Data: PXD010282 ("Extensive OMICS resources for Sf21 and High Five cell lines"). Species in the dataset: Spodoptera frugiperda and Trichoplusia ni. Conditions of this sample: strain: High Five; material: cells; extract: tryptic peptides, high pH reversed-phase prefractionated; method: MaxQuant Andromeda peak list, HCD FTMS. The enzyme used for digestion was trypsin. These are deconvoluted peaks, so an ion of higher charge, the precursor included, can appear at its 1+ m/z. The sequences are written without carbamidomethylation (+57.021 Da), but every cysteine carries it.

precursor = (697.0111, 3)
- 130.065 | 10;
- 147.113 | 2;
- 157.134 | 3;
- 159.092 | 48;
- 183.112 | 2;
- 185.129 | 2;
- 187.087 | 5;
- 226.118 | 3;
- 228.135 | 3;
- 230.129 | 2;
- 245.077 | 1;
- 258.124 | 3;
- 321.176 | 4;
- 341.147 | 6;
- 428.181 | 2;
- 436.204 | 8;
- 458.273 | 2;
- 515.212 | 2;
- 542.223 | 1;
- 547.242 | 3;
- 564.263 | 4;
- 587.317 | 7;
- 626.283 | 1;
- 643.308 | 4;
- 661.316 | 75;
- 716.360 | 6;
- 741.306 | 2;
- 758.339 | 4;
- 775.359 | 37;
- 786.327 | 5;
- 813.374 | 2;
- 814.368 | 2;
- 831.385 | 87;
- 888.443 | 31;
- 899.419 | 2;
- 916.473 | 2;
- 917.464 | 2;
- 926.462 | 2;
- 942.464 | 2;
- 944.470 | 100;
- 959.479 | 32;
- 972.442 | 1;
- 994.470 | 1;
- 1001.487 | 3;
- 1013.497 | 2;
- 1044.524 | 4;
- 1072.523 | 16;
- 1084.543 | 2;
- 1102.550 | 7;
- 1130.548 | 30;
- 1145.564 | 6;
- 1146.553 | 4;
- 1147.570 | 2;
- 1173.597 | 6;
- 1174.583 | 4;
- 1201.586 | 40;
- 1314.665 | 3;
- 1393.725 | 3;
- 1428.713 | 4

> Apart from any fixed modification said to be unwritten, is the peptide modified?
No modification to report.

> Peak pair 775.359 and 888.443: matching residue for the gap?
For a gap of 113.084, the match is leucine or isoleucine (L/I), with residue mass 113.084.

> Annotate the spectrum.
y1 +K (147.113) | y3 +SS (321.176) | y4 +D (436.204) | y5 +Q (564.263) | y6 +P (661.316) | y7 +N (775.359) | y8 +L (888.443) | y9 +A (959.479) | y10 +W (1145.564) | b4 (458.273) | b5 +E (587.317) | b6 +E (716.360) | b7 +D (831.385) | b8 +L (944.470) | b9 +W (1130.548) | b10 +A (1201.586) | b11 +L (1314.665) | b12 +N (1428.713) | y6-H2O (643.308) | y7-NH3 (758.339) | b7-H2O (813.374) | b8-H2O (926.462) | a8 (916.473) | a9 (1102.550) | a10 (1173.597) | internal AL-CO (157.134) | internal AL (185.129) | internal PQ (226.118) | internal LN (228.135) | internal WA-CO (230.129) | internal ED (245.077) | internal WA (258.124) | internal PQD (341.147) | internal PQDS (428.181) | internal PQDSS (515.212) | Imm-W (159.092)

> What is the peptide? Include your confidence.
RSLTEEDLWALNPQDSSK (confident, 99%)

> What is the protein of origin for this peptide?
ABC-type glutathione-S-conjugate transporter (LOC113497341, A0A7E5VWF1, Trichoplusia ni), residues 236 to 253.

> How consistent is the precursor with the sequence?
Error in ppm: -0.4 (calculated m/z 697.0114).

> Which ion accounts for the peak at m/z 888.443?
That peak, m/z 888.443, is y8: the last 8 residues (LNPQDSSK), charge 1+.

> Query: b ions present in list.
b4, b5, b6, b7, b8, b9, b10, b11 and b12.